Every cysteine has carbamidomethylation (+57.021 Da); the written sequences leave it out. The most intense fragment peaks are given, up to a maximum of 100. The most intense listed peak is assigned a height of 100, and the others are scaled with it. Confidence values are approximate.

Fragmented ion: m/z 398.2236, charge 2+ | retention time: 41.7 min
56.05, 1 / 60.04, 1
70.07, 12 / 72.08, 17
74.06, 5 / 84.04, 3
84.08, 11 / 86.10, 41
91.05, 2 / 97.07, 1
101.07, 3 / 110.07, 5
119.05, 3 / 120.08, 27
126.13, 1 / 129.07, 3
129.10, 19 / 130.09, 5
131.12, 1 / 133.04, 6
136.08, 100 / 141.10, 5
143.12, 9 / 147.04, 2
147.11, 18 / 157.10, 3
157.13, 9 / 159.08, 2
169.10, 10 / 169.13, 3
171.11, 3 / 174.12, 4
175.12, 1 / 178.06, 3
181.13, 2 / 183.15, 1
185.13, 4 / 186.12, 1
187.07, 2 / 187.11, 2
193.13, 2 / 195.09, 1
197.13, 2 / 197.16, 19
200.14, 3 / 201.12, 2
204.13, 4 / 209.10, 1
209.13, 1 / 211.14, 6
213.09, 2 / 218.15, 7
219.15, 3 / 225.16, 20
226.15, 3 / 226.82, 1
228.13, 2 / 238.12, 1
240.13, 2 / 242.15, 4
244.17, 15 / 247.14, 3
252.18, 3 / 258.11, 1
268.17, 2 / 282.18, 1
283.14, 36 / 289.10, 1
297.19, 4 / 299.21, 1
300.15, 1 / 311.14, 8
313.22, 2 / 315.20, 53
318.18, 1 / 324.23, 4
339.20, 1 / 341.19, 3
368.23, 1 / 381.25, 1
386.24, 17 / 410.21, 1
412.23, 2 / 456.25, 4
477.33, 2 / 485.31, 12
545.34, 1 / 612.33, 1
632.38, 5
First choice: YFVAPAK
Probability: 99%
Modifications: none; Bond coverage: 6 of 6; Observed mass: 794.433 Da; Order taken from the database: none
Fragment assignments: {"70.07": "Imm-P", "72.08": "Imm-V", "84.08": "Imm-K-NH3", "120.08": "Imm-F", "129.10": "y1-H2O", "130.09": "y1-NH3", "136.08": "Imm-Y", "141.10": "int. AP-CO", "143.12": "int. VA-CO", "147.11": "y1", "169.10": "int. AP", "171.11": "int. VA", "200.14": "y2-H2O", "201.12": "y2-NH3", "218.15": "y2", "219.15": "int. FV-CO", "240.13": "int. APA", "247.14": "int. FV", "268.17": "int. VAP", "283.14": "a2", "297.19": "y3-H2O", "311.14": "b2", "315.20": "y3", "318.18": "int. FVA", "339.20": "int. VAPA", "368.23": "y4-H2O", "386.24": "y4", "410.21": "b3", "485.31": "y5", "632.38": "y6"}

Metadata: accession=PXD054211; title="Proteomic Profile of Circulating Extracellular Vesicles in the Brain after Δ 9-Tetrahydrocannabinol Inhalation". The sample comes from Rattus norvegicus. Recorded for this sample: strain: Wistar; material: cerebrospinal fluid extracellular vesicles; extract: size-exclusion EV isolation, RIPA lysis, tryptic digest. The proteins had been digested by trypsin. Acquisition was done on Q Exactive HF-X.